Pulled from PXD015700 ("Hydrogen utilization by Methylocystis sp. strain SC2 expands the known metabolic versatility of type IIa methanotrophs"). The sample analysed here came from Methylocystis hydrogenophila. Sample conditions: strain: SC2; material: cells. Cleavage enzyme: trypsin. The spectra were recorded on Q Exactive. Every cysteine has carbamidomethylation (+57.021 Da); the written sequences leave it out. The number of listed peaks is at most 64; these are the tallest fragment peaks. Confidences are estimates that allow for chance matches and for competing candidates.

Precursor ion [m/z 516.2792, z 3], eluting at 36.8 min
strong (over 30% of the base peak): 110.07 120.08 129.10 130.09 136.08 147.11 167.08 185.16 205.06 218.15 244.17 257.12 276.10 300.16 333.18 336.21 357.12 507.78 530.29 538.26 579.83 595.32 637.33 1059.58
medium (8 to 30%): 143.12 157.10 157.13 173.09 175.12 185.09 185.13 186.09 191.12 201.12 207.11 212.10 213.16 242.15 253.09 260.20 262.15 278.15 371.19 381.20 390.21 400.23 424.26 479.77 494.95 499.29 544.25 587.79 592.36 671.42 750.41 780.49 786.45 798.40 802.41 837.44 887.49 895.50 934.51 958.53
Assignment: M(ox)GAIVTATDVRPATK [very strong, 98%]
Modifications: oxidation on M1; Formula: C65H115N19O22S; Theoretical neutral mass: 1545.8185 Da; Mass error: -1.7 ppm; Intensity explained: 31%; Cleavages seen: 9 of 14; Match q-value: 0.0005; Neutral mass: 1545.816 Da; Order taken from the database: M1-G2, V10-T14
Peaks accounted for: 129.10 -> y1-18, 130.09 -> y1-17, 147.11 -> y1, 205.06 -> b2, 212.10 -> b3-64, 242.15 -> internal GAI, 276.10 -> b3, 336.21 -> y6^2+, 479.77 -> y9^2+, 494.95 -> prec-64^3+, 530.29 -> y10^2+, 579.83 -> y11^2+, 671.42 -> y6, 786.45 -> y7, 887.49 -> y8, 958.53 -> y9, 1059.58 -> y10